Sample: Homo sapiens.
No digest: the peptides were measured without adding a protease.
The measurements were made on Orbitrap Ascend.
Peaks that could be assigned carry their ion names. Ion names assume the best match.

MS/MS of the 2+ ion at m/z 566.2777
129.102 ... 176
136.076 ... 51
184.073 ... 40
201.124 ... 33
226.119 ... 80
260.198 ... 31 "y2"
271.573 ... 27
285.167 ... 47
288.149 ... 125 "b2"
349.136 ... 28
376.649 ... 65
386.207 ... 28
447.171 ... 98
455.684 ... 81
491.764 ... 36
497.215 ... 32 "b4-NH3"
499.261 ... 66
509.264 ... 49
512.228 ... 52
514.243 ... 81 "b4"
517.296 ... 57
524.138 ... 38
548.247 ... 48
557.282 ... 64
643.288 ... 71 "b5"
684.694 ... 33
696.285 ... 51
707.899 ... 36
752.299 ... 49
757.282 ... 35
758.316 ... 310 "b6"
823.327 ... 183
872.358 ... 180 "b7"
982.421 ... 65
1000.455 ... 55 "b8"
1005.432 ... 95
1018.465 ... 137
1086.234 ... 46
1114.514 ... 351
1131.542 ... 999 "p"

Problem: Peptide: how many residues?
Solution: Peptide length = 9 residues.

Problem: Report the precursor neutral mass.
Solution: Using (m/z − 1.00728) × 2, the mass is 1130.541 Da.

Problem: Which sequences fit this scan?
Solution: RMPEEDNKI (99%)

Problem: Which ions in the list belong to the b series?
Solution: b2, b4, b5, b6, b7 and b8.

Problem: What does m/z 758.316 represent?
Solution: That peak, m/z 758.316, is b6: the first 6 residues (RMPEED), charge 1+.

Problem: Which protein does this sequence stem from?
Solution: FSD1-like protein (FSD1L, Q9BXM9), residues 219 to 227.

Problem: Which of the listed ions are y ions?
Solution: y2.